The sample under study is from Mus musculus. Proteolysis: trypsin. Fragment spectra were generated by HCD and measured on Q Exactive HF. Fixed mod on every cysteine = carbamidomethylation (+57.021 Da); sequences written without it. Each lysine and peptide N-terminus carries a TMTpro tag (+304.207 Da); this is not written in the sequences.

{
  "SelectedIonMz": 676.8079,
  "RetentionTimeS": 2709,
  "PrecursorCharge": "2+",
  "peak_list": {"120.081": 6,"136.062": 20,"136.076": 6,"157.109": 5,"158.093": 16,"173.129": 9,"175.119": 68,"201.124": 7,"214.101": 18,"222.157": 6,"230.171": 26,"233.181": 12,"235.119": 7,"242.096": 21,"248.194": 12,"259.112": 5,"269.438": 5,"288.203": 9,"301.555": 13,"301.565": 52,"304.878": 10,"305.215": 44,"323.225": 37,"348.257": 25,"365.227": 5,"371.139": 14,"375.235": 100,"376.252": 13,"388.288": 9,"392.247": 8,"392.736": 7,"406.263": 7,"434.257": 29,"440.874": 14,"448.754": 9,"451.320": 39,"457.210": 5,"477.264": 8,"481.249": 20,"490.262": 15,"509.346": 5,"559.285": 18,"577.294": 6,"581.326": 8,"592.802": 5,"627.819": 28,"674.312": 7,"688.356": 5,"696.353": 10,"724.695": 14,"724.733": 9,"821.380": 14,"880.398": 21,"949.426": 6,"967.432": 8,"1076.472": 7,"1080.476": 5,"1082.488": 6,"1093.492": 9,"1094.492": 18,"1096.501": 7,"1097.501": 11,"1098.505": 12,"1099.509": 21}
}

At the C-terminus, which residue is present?
R = arginine.

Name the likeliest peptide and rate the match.
EFDS(+79.97)DSLR
Reliability: very high, 99%

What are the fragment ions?
120.08: imm(F)
157.11: y1-H2O
158.09: y1-NH3
175.12: y1
288.20: y2
305.22: intact tag
375.24: y3
406.26: a1
434.26: b1
490.26: y4
559.29: y5-H3PO4
581.33: b2
627.82: p-H3PO4²⁺
674.31: y6-H3PO4
696.35: b3
821.38: y7-H3PO4
880.40: b5-H3PO4
967.43: b6-H3PO4

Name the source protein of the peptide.
Ankyrin-3 (Ank3, G5E8K5), residues 955 to 962.